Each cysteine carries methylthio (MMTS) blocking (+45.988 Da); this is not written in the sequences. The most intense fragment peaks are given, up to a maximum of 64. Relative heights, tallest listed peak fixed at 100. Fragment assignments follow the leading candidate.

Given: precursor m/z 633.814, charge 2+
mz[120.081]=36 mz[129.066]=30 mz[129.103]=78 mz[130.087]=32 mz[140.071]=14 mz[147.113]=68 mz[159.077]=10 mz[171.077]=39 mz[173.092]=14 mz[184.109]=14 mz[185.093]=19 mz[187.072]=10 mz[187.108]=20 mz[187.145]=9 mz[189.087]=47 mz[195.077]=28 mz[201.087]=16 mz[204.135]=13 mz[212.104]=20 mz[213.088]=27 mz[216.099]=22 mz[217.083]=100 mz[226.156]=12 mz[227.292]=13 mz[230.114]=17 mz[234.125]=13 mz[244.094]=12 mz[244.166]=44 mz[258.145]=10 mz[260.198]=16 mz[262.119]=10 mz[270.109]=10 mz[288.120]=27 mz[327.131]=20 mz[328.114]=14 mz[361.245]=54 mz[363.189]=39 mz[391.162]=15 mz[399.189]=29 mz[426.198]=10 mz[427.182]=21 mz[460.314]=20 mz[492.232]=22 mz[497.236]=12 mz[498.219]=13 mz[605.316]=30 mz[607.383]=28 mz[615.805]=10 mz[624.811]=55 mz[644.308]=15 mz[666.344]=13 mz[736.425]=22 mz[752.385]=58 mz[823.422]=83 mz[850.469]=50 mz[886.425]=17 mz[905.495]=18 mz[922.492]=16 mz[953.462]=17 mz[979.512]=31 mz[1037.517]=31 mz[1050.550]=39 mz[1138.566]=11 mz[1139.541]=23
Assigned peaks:
147.113	y1 +K
363.189	y3 +SE
492.232	y4 +E
605.316	y5 +L
752.385	y6 +F
823.422	y7 +A
922.492	y8 +V
1037.517	y9 +D
1138.566	y10 +T
230.114	b2 +QT
129.103	y1-H2O
130.087	y1-NH3
258.145	y2-H2O
212.104	b2-H2O
213.088	b2-NH3
327.131	b3-H2O
328.114	b3-NH3
426.198	b4-H2O
427.182	b4-NH3
497.236	b5-H2O
498.219	b5-NH3
644.308	b6-H2O
886.425	b8-H2O
624.811	precursor-H2O++
189.087	internal TD-CO
217.083	internal TD
120.081	immonium F
Putative peptide: QTDVAFLESEK
Match confidence: near certain
Could also be: -
Elemental formula: C55H87N13O21
Calculated monoisotopic mass: 1265.6139 Da
Share of listed intensity explained: 54%
Bonds covered: 9 of 10
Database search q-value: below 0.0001
Precursor neutral mass: 1265.613 Da
Residues the ladder does not order: S9-E10

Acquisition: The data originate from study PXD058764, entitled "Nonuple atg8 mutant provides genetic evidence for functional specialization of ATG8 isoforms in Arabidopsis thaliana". The sample originates from Arabidopsis thaliana. Conditions of this sample: strain: Col-0; material: seedlings, 7-day-old; extract: streptavidin pull-down of biotinylated proteins, on-bead trypsin digest. Proteolysis: trypsin. The fragmentation method was HCD, and the measurements were made on Orbitrap Exploris 480.